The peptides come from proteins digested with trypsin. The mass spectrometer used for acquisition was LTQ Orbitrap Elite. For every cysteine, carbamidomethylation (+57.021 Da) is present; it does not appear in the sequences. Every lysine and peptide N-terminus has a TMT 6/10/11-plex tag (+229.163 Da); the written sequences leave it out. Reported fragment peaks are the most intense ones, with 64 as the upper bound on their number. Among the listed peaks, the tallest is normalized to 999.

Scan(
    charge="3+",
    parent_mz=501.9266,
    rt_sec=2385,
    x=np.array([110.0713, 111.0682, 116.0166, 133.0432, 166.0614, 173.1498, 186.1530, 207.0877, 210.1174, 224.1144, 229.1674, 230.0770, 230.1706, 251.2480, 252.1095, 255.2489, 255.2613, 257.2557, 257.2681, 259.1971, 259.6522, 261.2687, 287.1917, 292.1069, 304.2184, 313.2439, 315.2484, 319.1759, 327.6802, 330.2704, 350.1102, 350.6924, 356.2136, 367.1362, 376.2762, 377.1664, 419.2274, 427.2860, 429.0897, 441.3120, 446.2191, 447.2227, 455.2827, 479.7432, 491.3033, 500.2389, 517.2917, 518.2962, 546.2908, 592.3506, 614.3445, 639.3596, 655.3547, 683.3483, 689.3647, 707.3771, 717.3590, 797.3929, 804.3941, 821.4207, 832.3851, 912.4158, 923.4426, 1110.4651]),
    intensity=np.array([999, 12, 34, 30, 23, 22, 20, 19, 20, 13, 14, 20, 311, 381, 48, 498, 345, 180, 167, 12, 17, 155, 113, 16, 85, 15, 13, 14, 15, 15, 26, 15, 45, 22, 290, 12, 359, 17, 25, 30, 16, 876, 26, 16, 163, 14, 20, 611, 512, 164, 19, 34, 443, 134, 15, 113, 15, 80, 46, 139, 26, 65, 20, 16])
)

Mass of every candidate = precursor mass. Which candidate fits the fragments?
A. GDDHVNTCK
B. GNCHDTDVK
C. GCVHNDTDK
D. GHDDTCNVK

Best fit: C

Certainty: almost certain, 99%
Fragment assignments:
- y1 +K, 376.2762
- y2 +D, 491.3033
- y3 +T, 592.3506
- y4 +D, 707.3771
- y5 +N, 821.4207
- y6²⁺ +H, 479.7432
- b1 +G, 287.1917
- b2 +C, 447.2227
- b3 +V, 546.2908
- b4 +H, 683.3483
- b5 +N, 797.3929
- b6 +D, 912.4158
- y4-H2O, 689.3647
- y5-NH3, 804.3941
- a1, 259.1971
- a2, 419.2274
- a3, 518.2962
- a4, 655.3547
- int. HN-CO, 224.1144
- int. ND, 230.0770
- int. HN, 252.1095
- int. HND, 367.1362
- H immonium, 110.0713
- C(cam) immonium, 133.0432
- cleaved tag, 230.1706